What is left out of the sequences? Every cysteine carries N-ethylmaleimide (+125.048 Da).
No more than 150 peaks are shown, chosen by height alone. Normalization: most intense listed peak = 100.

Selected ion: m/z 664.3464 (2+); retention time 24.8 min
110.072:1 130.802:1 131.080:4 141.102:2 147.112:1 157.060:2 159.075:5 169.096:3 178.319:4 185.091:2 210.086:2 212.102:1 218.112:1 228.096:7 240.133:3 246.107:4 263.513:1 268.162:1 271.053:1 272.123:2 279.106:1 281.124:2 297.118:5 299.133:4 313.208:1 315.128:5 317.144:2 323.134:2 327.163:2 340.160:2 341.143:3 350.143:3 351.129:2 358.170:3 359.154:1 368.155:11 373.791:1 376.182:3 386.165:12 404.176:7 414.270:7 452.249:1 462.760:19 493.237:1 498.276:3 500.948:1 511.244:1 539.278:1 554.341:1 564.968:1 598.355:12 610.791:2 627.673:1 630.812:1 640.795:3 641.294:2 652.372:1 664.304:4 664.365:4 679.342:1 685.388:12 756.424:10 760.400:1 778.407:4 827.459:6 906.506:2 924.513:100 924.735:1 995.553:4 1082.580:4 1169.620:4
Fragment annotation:
m/z 131.08: a2
m/z 141.10: int AP-CO
m/z 147.11: y1
m/z 159.08: b2
m/z 169.10: int AP
m/z 185.09: int SP
m/z 218.11: a3
m/z 228.10: b3-H2O
m/z 240.13: int APA
m/z 246.11: b3
m/z 268.16: int PAV
m/z 272.12: int SPS
m/z 315.13: b4-H2O
m/z 317.14: int ASSA
m/z 327.16: int SAPA
m/z 376.18: a5
m/z 386.17: b5-H2O
m/z 404.18: b5
m/z 414.27: y4
m/z 452.25: int PSPAV
m/z 462.76: y10++
m/z 498.28: y11++
m/z 598.36: y6
m/z 685.39: y7
m/z 756.42: y8
m/z 827.46: y9
m/z 906.51: y10-H2O
m/z 924.51: y10
m/z 995.55: y11
m/z 1082.58: y12
m/z 1169.62: y13
Peptide: SASSAPAASPSPAVK
Estimated probability: 99%
Modifications: none | Formula: C56H94N16O21 | Calculated monoisotopic mass: 1326.6779 Da | Error: +0.2 ppm | Explained intensity: 75% | Bonds covered: 10 of 14 | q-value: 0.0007 | Stretches of unproven order: S1-A2, P10-S11, P12-V14

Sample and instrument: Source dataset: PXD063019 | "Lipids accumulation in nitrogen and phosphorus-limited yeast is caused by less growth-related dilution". Organisms in this study: Yarrowia lipolytica and Rhodotorula toruloides. Conditions of this sample: strain: IFO0880; material: cells; method: label-free data-dependent acquisition, Orbitrap Fusion Lumos. enzyme=trypsin. How were the ions fragmented? By HCD.